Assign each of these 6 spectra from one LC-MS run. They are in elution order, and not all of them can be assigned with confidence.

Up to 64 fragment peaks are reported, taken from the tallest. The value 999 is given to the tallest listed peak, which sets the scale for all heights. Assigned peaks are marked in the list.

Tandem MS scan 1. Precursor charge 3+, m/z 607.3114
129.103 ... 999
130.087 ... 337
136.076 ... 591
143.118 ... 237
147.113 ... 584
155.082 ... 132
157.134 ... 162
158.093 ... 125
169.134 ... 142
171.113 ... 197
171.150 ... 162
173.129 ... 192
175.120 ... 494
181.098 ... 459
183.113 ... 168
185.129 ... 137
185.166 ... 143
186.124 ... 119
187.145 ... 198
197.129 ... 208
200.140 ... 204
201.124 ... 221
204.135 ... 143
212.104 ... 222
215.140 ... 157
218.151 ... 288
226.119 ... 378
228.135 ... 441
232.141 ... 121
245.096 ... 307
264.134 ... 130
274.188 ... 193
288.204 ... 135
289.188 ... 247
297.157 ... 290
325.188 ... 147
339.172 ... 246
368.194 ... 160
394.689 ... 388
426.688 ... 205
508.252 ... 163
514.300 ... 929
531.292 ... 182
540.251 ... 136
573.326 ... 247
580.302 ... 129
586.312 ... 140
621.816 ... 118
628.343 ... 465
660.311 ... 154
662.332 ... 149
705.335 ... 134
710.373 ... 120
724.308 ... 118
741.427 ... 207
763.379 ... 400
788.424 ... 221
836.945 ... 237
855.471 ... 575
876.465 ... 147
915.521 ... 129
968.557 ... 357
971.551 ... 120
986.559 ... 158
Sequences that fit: no reliable match

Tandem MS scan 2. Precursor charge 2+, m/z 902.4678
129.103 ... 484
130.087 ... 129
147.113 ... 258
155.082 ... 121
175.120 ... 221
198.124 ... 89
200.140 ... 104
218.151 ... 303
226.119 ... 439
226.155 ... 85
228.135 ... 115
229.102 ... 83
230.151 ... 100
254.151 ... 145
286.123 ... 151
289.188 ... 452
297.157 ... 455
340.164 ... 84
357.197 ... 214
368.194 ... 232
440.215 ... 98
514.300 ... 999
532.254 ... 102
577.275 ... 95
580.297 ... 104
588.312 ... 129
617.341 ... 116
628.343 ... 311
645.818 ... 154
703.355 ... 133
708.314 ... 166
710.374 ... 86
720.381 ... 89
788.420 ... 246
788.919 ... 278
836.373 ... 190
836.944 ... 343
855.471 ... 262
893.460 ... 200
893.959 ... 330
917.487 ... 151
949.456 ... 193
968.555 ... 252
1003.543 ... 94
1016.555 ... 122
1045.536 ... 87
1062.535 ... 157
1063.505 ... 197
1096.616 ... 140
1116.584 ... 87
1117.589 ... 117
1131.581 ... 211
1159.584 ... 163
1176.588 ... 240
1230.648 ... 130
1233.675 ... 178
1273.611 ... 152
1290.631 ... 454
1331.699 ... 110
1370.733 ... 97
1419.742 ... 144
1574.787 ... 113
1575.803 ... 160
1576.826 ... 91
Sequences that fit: not identified

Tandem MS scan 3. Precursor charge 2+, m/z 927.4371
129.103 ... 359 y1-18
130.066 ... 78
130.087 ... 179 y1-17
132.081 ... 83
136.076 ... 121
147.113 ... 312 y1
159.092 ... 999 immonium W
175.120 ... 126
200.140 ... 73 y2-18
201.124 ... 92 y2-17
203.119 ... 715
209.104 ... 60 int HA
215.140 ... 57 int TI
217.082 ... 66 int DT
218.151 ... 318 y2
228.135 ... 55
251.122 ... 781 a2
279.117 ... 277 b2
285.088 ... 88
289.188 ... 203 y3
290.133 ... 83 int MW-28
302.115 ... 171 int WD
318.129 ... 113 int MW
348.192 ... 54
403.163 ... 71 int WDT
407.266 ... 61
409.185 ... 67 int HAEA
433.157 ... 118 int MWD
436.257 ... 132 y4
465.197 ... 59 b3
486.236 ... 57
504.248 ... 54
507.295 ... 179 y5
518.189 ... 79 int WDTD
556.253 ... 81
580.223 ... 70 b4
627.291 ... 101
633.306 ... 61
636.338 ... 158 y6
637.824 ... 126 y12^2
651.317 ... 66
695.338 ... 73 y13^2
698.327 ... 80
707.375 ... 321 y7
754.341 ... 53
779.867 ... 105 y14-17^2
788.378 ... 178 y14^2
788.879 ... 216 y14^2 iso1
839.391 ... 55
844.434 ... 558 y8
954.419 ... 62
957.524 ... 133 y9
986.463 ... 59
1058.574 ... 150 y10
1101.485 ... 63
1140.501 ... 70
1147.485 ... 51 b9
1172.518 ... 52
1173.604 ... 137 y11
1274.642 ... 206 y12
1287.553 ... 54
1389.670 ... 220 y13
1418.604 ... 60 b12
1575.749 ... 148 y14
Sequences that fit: {"FMWDTDTIHAEAFAAK": "more likely than not, 75%"}

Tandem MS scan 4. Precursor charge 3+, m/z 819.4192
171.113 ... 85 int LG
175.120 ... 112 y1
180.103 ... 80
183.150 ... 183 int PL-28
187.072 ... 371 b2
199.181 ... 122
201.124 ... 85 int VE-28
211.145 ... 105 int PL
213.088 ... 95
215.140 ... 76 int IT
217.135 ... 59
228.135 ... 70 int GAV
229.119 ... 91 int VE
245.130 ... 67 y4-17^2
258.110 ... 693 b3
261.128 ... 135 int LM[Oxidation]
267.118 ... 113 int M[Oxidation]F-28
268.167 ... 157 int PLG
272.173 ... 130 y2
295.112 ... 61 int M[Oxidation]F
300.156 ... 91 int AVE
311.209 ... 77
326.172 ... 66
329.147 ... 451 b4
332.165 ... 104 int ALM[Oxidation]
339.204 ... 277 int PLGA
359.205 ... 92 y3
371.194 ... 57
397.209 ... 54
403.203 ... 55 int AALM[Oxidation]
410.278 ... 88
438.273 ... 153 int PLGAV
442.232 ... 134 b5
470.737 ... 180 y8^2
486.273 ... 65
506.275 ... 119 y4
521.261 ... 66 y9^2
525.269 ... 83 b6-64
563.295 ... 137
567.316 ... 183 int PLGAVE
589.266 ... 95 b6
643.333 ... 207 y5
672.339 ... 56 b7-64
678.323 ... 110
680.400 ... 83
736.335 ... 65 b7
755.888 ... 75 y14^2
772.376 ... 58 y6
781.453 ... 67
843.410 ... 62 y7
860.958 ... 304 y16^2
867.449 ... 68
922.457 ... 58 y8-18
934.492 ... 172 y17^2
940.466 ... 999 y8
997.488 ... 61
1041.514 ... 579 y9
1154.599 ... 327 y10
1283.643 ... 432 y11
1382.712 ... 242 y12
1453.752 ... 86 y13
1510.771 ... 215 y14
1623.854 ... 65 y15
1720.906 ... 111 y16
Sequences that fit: {"DAAALM[Oxidation]FPLGAVEITPAEHFSPR": "more likely than not, 75%"}

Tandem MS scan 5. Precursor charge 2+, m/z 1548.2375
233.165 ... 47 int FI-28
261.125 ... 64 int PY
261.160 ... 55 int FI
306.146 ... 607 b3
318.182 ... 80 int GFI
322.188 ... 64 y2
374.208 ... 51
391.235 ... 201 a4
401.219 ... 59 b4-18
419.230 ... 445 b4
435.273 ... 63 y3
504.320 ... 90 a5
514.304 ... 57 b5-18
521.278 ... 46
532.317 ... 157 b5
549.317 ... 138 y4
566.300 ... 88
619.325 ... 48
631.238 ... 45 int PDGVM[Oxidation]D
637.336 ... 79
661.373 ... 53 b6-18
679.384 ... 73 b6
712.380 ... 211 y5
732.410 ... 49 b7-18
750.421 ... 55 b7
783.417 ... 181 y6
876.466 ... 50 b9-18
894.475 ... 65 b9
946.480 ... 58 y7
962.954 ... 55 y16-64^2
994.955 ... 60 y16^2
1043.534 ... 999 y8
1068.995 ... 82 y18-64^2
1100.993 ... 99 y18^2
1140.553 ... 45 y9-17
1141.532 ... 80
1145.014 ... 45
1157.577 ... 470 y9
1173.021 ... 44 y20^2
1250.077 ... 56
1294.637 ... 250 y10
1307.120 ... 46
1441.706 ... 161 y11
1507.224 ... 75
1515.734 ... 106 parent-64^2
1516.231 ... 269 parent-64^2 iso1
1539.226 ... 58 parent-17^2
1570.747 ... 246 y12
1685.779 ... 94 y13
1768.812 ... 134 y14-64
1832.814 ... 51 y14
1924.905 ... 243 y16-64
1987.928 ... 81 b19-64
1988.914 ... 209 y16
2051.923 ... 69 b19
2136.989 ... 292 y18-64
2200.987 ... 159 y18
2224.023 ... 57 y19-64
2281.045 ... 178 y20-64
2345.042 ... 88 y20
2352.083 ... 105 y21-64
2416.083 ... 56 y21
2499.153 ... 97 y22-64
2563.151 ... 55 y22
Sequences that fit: {"TGFIIFAGSPDGVM[Oxidation]DEFHNPYAYNLFR picked at isotope +1": "almost certain, 99%"}

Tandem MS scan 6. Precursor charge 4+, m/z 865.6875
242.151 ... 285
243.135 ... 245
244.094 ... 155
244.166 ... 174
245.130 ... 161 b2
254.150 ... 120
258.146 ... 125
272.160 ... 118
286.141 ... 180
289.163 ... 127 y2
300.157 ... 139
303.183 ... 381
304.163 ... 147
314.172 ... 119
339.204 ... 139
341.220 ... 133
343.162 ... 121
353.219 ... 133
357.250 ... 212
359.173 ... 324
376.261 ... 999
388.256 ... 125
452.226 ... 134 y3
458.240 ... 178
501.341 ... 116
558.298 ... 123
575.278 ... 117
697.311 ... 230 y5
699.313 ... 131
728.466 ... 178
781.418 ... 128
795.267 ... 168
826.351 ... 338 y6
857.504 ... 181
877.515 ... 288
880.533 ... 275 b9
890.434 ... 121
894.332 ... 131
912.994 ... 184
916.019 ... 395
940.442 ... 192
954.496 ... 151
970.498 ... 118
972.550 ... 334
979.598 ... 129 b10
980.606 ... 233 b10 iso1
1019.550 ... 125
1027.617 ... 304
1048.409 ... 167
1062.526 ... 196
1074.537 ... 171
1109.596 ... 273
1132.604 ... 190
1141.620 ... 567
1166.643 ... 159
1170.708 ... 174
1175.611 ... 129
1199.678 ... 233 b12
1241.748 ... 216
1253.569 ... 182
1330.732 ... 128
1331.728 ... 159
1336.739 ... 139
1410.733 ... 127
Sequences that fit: {"FPVVGPILGVYGM[Oxidation]FLQQQDNPSNIENMYNR picked at isotope +3": "about even, 55%", "FPVVGPILGVYGMFLQQQDNP[Oxidation]SNIENMYNR picked at isotope +3": "less likely, 10%"}
Positional isomers that this scan does not fully resolve.

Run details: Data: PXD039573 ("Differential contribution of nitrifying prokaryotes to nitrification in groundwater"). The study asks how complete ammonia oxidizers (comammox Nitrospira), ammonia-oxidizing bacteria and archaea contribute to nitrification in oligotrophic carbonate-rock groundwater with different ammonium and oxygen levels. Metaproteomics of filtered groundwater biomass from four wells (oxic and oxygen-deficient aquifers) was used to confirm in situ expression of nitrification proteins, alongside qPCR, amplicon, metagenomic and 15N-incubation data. Conditions of this sample: material: groundwater filter biomass (0.2 µm); setting: karstic carbonate rock aquifer groundwater; extract: phenol-chloroform protein extract, in-gel tryptic digest. Peptides were produced with trypsin as the protease. MS instrument: Q Exactive HF | fragmentation: HCD.